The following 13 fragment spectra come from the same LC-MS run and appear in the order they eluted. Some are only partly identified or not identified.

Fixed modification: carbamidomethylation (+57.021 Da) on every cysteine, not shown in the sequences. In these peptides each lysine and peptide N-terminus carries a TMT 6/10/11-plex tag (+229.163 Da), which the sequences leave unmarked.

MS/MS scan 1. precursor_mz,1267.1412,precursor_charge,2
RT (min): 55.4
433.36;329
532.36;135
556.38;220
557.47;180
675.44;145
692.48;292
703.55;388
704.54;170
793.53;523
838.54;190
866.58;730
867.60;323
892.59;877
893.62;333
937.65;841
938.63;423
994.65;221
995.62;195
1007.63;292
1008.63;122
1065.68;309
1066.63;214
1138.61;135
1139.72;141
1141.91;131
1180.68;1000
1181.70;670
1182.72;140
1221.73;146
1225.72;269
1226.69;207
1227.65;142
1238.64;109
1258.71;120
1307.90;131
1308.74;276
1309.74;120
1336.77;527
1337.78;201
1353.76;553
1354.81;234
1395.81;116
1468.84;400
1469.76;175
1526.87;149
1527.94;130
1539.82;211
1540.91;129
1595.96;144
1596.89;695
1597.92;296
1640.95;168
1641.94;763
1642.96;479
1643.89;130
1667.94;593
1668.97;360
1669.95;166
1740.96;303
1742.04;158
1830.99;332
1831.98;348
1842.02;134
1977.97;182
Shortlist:
- VINFYAGAN[+0.9840]QSMN[+0.9840]VTCVGK (confident, 98%)
PTMs: deamidation on N9 and deamidation on N13 | Formula: C105[13C]8H179N25[15N]2O34S2 | Theoretical neutral mass: 2532.2758 Da | Order not fixed by the main ion series: V1-N3, G18-K19
Assignments: 433.36 -> y2; 532.36 -> y3; 556.38 -> b3; 675.44 -> y4-17 or a4; 692.48 -> y4; 703.55 -> b4; 704.54 -> b4 isotope; 793.53 -> y5; 838.54 -> a5; 866.58 -> b5; 867.60 -> b5 isotope; 892.59 -> y6; 893.62 -> y6 isotope; 937.65 -> b6; 938.63 -> b6 isotope; 994.65 -> b7; 1007.63 -> y7; 1008.63 -> y7 isotope; 1065.68 -> b8; 1066.63 -> b8 isotope; 1138.61 -> y8; 1180.68 -> b9; 1181.70 -> b9 isotope; 1225.72 -> y9; 1226.69 -> y9 isotope; 1308.74 -> b10; 1309.74 -> b10 isotope; 1336.77 -> y10-17; 1337.78 -> y10-17 isotope; 1353.76 -> y10; 1354.81 -> y10 isotope; 1395.81 -> b11; 1468.84 -> y11; 1469.76 -> y11 isotope; 1526.87 -> b12; 1527.94 -> b12 isotope; 1539.82 -> y12; 1540.91 -> y12 isotope; 1596.89 -> y13; 1597.92 -> y13 isotope; 1641.94 -> b13; 1642.96 -> b13 isotope; 1667.94 -> y14; 1668.97 -> y14 isotope; 1740.96 -> b14; 1742.04 -> b14 isotope; 1830.99 -> y15; 1831.98 -> y15 isotope; 1842.02 -> b15; 1977.97 -> y16

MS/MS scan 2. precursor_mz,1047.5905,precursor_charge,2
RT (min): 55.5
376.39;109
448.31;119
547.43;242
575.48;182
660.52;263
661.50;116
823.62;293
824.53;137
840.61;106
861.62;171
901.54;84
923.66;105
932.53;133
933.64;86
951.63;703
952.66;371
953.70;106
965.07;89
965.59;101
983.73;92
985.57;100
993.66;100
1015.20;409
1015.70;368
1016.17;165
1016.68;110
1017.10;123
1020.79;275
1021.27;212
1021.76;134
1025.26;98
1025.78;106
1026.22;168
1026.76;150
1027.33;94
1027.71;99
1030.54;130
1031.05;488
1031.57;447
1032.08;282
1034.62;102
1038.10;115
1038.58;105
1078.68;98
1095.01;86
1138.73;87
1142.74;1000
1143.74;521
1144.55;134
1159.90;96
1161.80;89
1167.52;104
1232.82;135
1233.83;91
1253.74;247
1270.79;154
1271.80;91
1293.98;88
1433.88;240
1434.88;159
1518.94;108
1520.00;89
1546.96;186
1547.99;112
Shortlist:
- FAVLYQPLAGNDQAK selected as M+1 (probable, 90%)
PTMs: only the fixed ones | Formula: C91[13C]8H155N21[15N]2O26 | Theoretical neutral mass: 2092.1723 Da | Order not fixed by the main ion series: F1-A2, P7-L8, G10-D12, Q13-A14
Assignments: 376.39 -> y1; 448.31 -> b2; 547.43 -> b3; 575.48 -> y3; 660.52 -> b4; 661.50 -> b4 isotope; 823.62 -> b5; 824.53 -> b5 isotope; 861.62 -> y6; 923.66 -> a6; 932.53 -> y7; 951.63 -> b6; 952.66 -> b6 isotope; 1038.10 -> p-18^2+; 1142.74 -> y9; 1143.74 -> y9 isotope; 1161.80 -> b8; 1232.82 -> b9; 1233.83 -> b9 isotope; 1253.74 -> y10-17; 1270.79 -> y10; 1433.88 -> y11; 1434.88 -> y11 isotope; 1518.94 -> b12; 1520.00 -> b12 isotope; 1546.96 -> y12; 1547.99 -> y12 isotope

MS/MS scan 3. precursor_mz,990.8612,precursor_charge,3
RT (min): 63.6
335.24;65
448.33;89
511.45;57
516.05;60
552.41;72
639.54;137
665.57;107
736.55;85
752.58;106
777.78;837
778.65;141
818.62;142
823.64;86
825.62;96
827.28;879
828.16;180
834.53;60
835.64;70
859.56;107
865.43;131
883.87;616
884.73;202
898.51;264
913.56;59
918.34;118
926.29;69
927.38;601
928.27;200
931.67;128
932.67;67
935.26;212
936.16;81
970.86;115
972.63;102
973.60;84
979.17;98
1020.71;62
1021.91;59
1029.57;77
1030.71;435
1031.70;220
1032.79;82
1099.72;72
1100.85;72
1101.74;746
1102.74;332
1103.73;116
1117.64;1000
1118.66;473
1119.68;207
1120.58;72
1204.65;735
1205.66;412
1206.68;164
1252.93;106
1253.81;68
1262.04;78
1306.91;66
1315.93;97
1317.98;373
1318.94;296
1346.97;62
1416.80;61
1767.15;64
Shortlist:
- AAPYWIVAPQN[+0.9840]LVLSPGEN[+0.9840]GTLICR (likely, 65%)
- AAPYWIVAPQ[+0.9840]NLVLSPGEN[+0.9840]GTLICR (unlikely, 30%)
Too few site-determining ions to place the modification firmly.
Assignments (first sequence): 335.24 -> y2; 448.33 -> y3; 516.05 -> b7^2+; 777.78 -> b12^2+; 818.62 -> b5 or b13-18^2+; 827.28 -> b13^2+; 834.53 -> y7; 883.87 -> b14^2+; 913.56 -> b6-18; 927.38 -> b15^2+; 931.67 -> b6; 932.67 -> b6 isotope; 970.86 -> y18^2+; 1030.71 -> b7; 1031.70 -> b7 isotope; 1099.72 -> y10-18; 1101.74 -> b8; 1102.74 -> b8 isotope; 1117.64 -> y10; 1118.66 -> y10 isotope; 1204.65 -> y11; 1205.66 -> y11 isotope; 1416.80 -> y13; 1767.15 -> b14

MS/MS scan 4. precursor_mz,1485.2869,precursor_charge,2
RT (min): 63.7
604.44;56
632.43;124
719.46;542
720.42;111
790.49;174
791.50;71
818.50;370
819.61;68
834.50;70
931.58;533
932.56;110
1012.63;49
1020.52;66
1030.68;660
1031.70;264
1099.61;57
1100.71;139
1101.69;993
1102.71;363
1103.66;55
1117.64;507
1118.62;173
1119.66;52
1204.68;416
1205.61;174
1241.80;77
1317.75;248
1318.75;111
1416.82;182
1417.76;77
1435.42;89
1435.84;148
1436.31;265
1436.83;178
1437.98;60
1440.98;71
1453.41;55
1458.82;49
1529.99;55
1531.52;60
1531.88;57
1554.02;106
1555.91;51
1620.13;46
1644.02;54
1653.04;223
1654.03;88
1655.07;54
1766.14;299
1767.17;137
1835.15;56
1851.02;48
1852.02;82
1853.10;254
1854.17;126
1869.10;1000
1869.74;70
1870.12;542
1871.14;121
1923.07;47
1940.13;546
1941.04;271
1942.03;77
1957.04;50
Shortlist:
- AAPYWIVAPQNLVLSPGEN[+0.9840]GTLICR (probable, 90%)
PTMs: deamidation on N19 | Formula: C132[13C]4H214N33[15N]O38S | Theoretical neutral mass: 2968.5684 Da | Order not fixed by the main ion series: A1-Y4, P9-Q10, G17-E18, G20-R25
Assignments: 604.44 -> a4; 632.43 -> b4; 719.46 -> y6; 720.42 -> y6 isotope; 790.49 -> a5; 818.50 -> b5; 819.61 -> b5 isotope; 834.50 -> y7; 931.58 -> b6; 932.56 -> b6 isotope; 1012.63 -> b7-18; 1020.52 -> y9; 1030.68 -> b7; 1031.70 -> b7 isotope; 1099.61 -> y10-18; 1101.69 -> b8; 1102.71 -> b8 isotope; 1117.64 -> y10; 1118.62 -> y10 isotope; 1204.68 -> y11; 1205.61 -> y11 isotope; 1317.75 -> y12; 1318.75 -> y12 isotope; 1416.82 -> y13; 1417.76 -> y13 isotope; 1440.98 -> b11; 1529.99 -> y14; 1554.02 -> b12; 1644.02 -> y15; 1653.04 -> b13; 1654.03 -> b13 isotope; 1766.14 -> b14; 1767.17 -> b14 isotope; 1835.15 -> b15-18; 1851.02 -> y17-18; 1852.02 -> y17-17; 1853.10 -> b15; 1854.17 -> b15 isotope; 1869.10 -> y17; 1923.07 -> y18-17; 1940.13 -> y18; 1941.04 -> y18 isotope

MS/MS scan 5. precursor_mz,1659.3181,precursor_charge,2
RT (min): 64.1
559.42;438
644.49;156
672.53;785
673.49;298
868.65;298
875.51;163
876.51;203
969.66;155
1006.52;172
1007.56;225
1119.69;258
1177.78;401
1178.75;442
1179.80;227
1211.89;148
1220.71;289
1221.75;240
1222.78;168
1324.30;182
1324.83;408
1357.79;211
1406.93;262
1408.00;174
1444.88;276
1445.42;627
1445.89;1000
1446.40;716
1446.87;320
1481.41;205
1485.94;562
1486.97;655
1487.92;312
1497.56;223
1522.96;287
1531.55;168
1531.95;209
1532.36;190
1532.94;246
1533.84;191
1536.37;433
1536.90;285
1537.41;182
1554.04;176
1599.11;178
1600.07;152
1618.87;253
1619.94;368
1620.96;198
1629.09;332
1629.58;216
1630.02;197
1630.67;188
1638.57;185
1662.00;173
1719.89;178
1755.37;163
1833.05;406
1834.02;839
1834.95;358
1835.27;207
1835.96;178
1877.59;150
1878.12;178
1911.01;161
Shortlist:
- ESLLPVTLQCN[+0.9840]LTSSSHTLMYSYWTR (likely, 80%)
- ESLLPVTLQ[+0.9840]CNLTSSSHTLMYSYWTR (unlikely, 15%)
Too few site-determining ions to place the modification firmly.
Assignments (first sequence): 559.42 -> b3; 644.49 -> a4; 672.53 -> b4; 673.49 -> b4 isotope; 868.65 -> b6; 875.51 -> y6; 969.66 -> b7; 1006.52 -> y7; 1119.69 -> y8; 1220.71 -> y9; 1221.75 -> y9 isotope; 1357.79 -> y10; 1444.88 -> y11; 1485.94 -> b11; 1531.95 -> y12; 1599.11 -> b12; 1600.07 -> b12 isotope; 1618.87 -> y13; 1719.89 -> y14; 1833.05 -> y15

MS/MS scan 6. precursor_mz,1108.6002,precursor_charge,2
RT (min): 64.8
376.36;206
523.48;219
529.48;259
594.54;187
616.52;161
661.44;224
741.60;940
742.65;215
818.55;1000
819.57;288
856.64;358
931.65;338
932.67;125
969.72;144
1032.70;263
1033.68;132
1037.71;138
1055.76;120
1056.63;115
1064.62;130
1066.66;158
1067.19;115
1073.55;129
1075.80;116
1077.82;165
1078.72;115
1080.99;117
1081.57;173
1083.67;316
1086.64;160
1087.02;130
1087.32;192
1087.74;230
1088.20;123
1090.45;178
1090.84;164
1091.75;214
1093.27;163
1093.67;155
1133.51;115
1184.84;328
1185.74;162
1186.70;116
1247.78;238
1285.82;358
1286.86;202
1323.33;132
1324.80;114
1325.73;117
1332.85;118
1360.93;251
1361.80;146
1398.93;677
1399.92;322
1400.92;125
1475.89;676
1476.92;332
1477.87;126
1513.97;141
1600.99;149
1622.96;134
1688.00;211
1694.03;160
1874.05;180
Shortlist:
- LWSSN[+0.9840]LTTNIDFAFK (confident, 98%)
PTMs: deamidation on N5 | Formula: C98[13C]8H160N20[15N]2O29 | Theoretical neutral mass: 2215.1931 Da | Order not fixed by the main ion series: none
Assignments: 376.36 -> y1; 523.48 -> y2; 529.48 -> b2; 594.54 -> y3; 616.52 -> b3; 741.60 -> y4; 742.65 -> y4 isotope; 818.55 -> b5; 819.57 -> b5 isotope; 856.64 -> y5; 931.65 -> b6; 932.67 -> b6 isotope; 969.72 -> y6; 1032.70 -> b7; 1033.68 -> b7 isotope; 1066.66 -> y7-17; 1083.67 -> y7; 1184.84 -> y8; 1185.74 -> y8 isotope; 1247.78 -> b9; 1285.82 -> y9; 1286.86 -> y9 isotope; 1332.85 -> a10; 1360.93 -> b10; 1361.80 -> b10 isotope; 1398.93 -> y10; 1399.92 -> y10 isotope; 1475.89 -> b11; 1476.92 -> b11 isotope; 1513.97 -> y11; 1600.99 -> y12; 1622.96 -> b12; 1688.00 -> y13; 1694.03 -> b13; 1874.05 -> y14

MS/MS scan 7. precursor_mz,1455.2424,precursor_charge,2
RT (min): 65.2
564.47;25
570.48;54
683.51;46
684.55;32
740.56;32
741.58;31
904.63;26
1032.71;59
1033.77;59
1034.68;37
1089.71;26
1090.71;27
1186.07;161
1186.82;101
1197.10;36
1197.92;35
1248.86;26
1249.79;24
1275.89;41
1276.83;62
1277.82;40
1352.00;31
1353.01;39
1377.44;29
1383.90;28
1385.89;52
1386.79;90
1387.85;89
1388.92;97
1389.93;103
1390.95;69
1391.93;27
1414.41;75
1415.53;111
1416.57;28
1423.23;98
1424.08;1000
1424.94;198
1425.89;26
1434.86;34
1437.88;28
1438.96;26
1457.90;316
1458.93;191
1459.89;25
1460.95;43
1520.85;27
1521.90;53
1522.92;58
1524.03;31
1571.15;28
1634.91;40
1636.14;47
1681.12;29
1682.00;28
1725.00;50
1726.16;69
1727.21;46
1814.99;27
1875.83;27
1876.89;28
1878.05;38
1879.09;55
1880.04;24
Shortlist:
- GALVLGYEGWLAGYQM[+15.9949]N[+0.9840]FETSK (possible, 40%)
- GALVLGYEGWLAGYQM[+15.9949]NFETSK selected as M+1 (unlikely, 20%)
- GALVLGYEGWLAGYQ[+0.9840]M[+15.9949]NFETSK (unlikely, 20%)
Assignments (first sequence): 564.47 -> y3; 570.48 -> b4; 683.51 -> b5; 740.56 -> b6; 1032.71 -> b8; 1089.71 -> b9; 1275.89 -> b10; 1276.83 -> y20^2+; 1388.92 -> b11; 1389.93 -> b11 isotope; 1521.90 -> y11; 1522.92 -> y11 isotope; 1634.91 -> y12; 1878.05 -> y14; 1879.09 -> y14 isotope

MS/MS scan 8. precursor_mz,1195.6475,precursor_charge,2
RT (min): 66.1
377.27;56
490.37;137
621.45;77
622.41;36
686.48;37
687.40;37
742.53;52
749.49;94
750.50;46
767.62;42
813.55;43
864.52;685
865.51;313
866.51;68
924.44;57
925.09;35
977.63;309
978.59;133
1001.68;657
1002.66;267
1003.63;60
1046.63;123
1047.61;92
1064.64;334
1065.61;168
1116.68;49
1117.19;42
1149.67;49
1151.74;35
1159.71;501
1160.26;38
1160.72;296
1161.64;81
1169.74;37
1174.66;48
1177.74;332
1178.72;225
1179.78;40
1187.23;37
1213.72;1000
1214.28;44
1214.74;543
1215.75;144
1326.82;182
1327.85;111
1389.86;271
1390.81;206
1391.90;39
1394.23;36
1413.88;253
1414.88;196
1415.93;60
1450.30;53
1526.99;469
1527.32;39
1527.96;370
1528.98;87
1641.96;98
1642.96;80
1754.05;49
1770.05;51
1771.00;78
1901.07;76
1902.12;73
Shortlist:
- FLMQN[+0.9840]LSLPN[+0.9840]STAQALLAAR (confident, 98%)
PTMs: deamidation on N5 and deamidation on N10 | Formula: C103[13C]4H177N26[15N]O32S | Theoretical neutral mass: 2389.2878 Da | Order not fixed by the main ion series: S11-T12, Q14-R20
Assignments: 377.27 -> b1; 490.37 -> b2; 621.45 -> b3; 622.41 -> b3 isotope; 742.53 -> y7; 749.49 -> b4; 750.50 -> b4 isotope; 813.55 -> y8; 864.52 -> b5; 865.51 -> b5 isotope; 977.63 -> b6; 978.59 -> b6 isotope; 1001.68 -> y10; 1002.66 -> y10 isotope; 1046.63 -> b7-18; 1064.64 -> b7; 1065.61 -> b7 isotope; 1116.68 -> y11; 1149.67 -> a8; 1159.71 -> b8-18; 1177.74 -> b8; 1178.72 -> b8 isotope; 1213.72 -> y12; 1326.82 -> y13; 1327.85 -> y13 isotope; 1389.86 -> b10; 1390.81 -> b10 isotope; 1413.88 -> y14; 1414.88 -> y14 isotope; 1526.99 -> y15; 1641.96 -> y16; 1642.96 -> y16 isotope; 1770.05 -> y17; 1901.07 -> y18; 1902.12 -> y18 isotope

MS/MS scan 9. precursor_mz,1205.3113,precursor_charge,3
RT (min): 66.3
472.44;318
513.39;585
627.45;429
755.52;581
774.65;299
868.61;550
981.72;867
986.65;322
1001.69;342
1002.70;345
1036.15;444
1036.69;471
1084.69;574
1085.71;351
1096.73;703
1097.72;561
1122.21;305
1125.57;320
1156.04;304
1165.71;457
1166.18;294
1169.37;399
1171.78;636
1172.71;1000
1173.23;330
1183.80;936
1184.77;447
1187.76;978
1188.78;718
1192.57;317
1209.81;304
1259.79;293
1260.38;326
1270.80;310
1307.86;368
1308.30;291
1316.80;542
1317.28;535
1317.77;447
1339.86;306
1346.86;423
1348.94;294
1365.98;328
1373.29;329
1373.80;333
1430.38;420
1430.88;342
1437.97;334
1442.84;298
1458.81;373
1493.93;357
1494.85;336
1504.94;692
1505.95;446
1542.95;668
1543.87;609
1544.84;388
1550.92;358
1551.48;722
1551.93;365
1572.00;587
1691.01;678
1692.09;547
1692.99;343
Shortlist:
- IEPEWSIVSGN[+0.9840]TPIAVWGTHLDLIQNPQIR (probable, 90%)
PTMs: deamidation on N11 | Formula: C162[13C]4H258N41[15N]O48 | Theoretical neutral mass: 3612.9143 Da | Order not fixed by the main ion series: I1-E2, P3-E4, S6-I7, G10-N11, P13-V16, G18-T19, P27-R30
Assignments: 472.44 -> b2; 513.39 -> y4; 627.45 -> y5; 755.52 -> y6; 868.61 -> y7; 981.72 -> y8; 1036.15 -> y18^2+; 1084.69 -> b7; 1085.71 -> b7 isotope; 1096.73 -> y9; 1097.72 -> y9 isotope; 1165.71 -> b8-18; 1172.71 -> y21^2+; 1183.80 -> b8; 1184.77 -> b8 isotope; 1209.81 -> y10; 1259.79 -> b21^2+; 1270.80 -> b9; 1308.30 -> b22-18^2+; 1317.28 -> b22^2+; 1346.86 -> y11; 1365.98 -> y25^2+; 1373.80 -> b23^2+; 1430.38 -> b24^2+; 1442.84 -> b11; 1458.81 -> y26^2+; 1504.94 -> y13; 1505.95 -> y13 isotope; 1551.48 -> b26^2+; 1572.00 -> y28^2+; 1691.01 -> y14; 1692.09 -> y14 isotope

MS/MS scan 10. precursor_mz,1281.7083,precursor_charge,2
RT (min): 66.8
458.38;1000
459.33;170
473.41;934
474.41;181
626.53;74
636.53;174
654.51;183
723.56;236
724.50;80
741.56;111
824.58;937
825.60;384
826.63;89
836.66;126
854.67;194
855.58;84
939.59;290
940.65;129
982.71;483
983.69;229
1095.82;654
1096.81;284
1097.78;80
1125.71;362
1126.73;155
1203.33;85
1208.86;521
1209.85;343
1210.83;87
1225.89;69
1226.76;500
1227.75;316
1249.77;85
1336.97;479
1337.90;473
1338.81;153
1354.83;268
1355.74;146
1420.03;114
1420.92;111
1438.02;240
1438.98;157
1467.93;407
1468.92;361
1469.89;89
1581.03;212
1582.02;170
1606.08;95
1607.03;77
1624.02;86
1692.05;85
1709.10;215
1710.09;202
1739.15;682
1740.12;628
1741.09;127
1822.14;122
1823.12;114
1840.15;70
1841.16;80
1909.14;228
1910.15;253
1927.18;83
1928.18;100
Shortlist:
- LDPVSLQILQTWN[+0.9840]TSYPK (confident, 99%)
PTMs: deamidation on N13 | Formula: C113[13C]8H190N24[15N]2O34 | Theoretical neutral mass: 2561.4147 Da | Order not fixed by the main ion series: L1-D2, P3-V4, P17-K18
Assignments: 458.38 -> b2; 459.33 -> b2 isotope; 473.41 -> y2; 474.41 -> y2 isotope; 626.53 -> a4; 636.53 -> y3 or b4-18; 654.51 -> b4; 723.56 -> y4 or b5-18; 741.56 -> b5; 824.58 -> y5; 825.60 -> y5 isotope; 836.66 -> b6-18; 854.67 -> b6; 855.58 -> b6 isotope; 939.59 -> y6; 940.65 -> y6 isotope; 982.71 -> b7; 983.69 -> b7 isotope; 1095.82 -> b8; 1096.81 -> b8 isotope; 1125.71 -> y7; 1126.73 -> y7 isotope; 1208.86 -> b9; 1209.85 -> b9 isotope; 1226.76 -> y8; 1227.75 -> y8 isotope; 1336.97 -> b10; 1337.90 -> b10 isotope; 1354.83 -> y9; 1355.74 -> y9 isotope; 1420.03 -> b11-18; 1438.02 -> b11; 1438.98 -> b11 isotope; 1467.93 -> y10; 1468.92 -> y10 isotope; 1581.03 -> y11; 1582.02 -> y11 isotope; 1606.08 -> b12-18; 1624.02 -> b12; 1692.05 -> y12-17; 1709.10 -> y12; 1710.09 -> y12 isotope; 1739.15 -> b13; 1740.12 -> b13 isotope; 1822.14 -> y13; 1840.15 -> b14; 1841.16 -> b14 isotope; 1909.14 -> y14; 1927.18 -> b15; 1928.18 -> b15 isotope

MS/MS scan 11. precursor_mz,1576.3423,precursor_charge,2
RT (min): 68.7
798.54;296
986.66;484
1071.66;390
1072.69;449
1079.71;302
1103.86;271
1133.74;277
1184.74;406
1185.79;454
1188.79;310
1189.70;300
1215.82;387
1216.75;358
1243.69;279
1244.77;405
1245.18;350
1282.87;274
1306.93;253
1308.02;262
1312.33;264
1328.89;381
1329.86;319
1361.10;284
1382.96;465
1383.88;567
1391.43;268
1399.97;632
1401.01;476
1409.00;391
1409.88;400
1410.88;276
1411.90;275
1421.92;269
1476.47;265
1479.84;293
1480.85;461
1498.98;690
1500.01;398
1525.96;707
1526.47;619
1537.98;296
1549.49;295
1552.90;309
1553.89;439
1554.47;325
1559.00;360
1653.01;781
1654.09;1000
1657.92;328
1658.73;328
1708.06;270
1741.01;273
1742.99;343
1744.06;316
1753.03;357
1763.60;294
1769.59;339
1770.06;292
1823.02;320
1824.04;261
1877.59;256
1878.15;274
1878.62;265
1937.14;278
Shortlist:
- FISN[+0.9840]PNSIILAVTAANTDMATSEALK (unlikely, 30%)
- FISNPN[+0.9840]SIILAVTAANTDMATSEALK (unlikely, 30%)
- FISNPNSIILAVTAAN[+0.9840]TDMATSEALK (unlikely, 5%)
Too few site-determining ions to place the modification firmly.
Assignments (first sequence): 1079.71 -> y8; 1103.86 -> b8; 1188.79 -> a9; 1382.96 -> b11-18; 1383.88 -> b11-17; 1409.88 -> y11; 1410.88 -> y11 isotope; 1480.85 -> y12; 1653.01 -> y14; 1654.09 -> b14-18; 1742.99 -> b15; 1744.06 -> b15 isotope; 1823.02 -> y16; 1824.04 -> y16 isotope

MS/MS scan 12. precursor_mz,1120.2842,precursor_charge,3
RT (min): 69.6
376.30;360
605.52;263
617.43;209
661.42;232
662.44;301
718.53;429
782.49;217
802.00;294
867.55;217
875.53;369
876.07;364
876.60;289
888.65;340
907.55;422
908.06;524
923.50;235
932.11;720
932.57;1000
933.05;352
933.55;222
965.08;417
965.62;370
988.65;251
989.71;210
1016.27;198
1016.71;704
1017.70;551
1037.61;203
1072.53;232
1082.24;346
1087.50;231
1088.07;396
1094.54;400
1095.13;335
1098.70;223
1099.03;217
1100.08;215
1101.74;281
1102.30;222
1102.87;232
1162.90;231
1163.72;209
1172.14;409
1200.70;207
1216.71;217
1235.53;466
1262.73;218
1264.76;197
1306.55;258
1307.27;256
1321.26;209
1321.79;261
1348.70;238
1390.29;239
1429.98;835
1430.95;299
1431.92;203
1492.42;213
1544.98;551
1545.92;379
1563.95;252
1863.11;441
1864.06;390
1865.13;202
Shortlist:
- LLGFGSALLDN[+0.9840]VDPNPENFVGAGIIQTK (possible, 55%)
- LLGFGSALLDNVDPN[+0.9840]PENFVGAGIIQTK (unlikely, 25%)
- LLGFGSALLDNVDPNPEN[+0.9840]FVGAGIIQTK (unlikely, 10%)
Too few site-determining ions to place the modification firmly.
Assignments (first sequence): 376.30 -> y1; 605.52 -> y3; 718.53 -> y4; 802.00 -> y13^2+; 875.53 -> b7; 888.65 -> y6; 907.55 -> y15^2+; 965.08 -> y16^2+; 988.65 -> b8; 1016.71 -> y8; 1017.70 -> y8 isotope; 1072.53 -> y18^2+; 1098.70 -> y9-17; 1101.74 -> b9; 1172.14 -> b20^2+; 1200.70 -> b21^2+; 1216.71 -> b10; 1262.73 -> y10; 1264.76 -> b23^2+; 1321.26 -> b24^2+; 1492.42 -> b27^2+

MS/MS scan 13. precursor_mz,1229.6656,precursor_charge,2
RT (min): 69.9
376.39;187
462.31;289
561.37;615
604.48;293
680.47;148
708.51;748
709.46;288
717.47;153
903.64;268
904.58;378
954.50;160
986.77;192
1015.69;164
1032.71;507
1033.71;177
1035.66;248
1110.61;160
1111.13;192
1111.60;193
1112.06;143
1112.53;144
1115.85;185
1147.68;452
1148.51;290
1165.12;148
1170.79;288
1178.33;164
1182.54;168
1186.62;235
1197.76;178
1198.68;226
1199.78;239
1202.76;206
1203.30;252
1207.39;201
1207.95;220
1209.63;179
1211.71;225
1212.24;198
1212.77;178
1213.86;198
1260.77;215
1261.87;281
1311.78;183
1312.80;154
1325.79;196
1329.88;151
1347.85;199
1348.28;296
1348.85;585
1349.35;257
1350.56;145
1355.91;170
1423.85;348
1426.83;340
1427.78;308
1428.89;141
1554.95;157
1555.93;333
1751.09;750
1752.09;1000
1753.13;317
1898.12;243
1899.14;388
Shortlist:
- TMVFPVMYLN[+0.9840]ESVLIDK (confident, 99%)
PTMs: deamidation on N10 | Formula: C108[13C]8H186N20[15N]2O31S2 | Theoretical neutral mass: 2457.3305 Da | Order not fixed by the main ion series: T1-M2, P5-V6, S12-V13, I15-D16
Assignments: 376.39 -> y1; 462.31 -> b2; 561.37 -> b3; 604.48 -> y3; 680.47 -> a4; 708.51 -> b4; 709.46 -> b4 isotope; 717.47 -> y4; 903.64 -> y6; 904.58 -> b6; 1015.69 -> y7-17; 1032.71 -> y7; 1033.71 -> y7 isotope; 1035.66 -> b7; 1147.68 -> y8; 1148.51 -> y8 isotope; 1198.68 -> b8; 1260.77 -> y9; 1311.78 -> b9; 1312.80 -> b9 isotope; 1423.85 -> y10; 1426.83 -> b10; 1427.78 -> b10 isotope; 1554.95 -> y11; 1555.93 -> b11; 1751.09 -> y13; 1752.09 -> y13 isotope; 1898.12 -> y14

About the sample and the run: The sample under study is from Mus musculus. Conditions of this sample: material: cerebral cortex; time: adult; extract: N-glycopeptides (HILIC and multi-lectin enrichment, PNGase F deglycosylated); fraction: 14. Digestion protease: trypsin. Mass spectrometer Orbitrap Fusion Lumos, fragmentation CID. Low-resolution MS/MS; allow 0.5 m/z on fragment masses.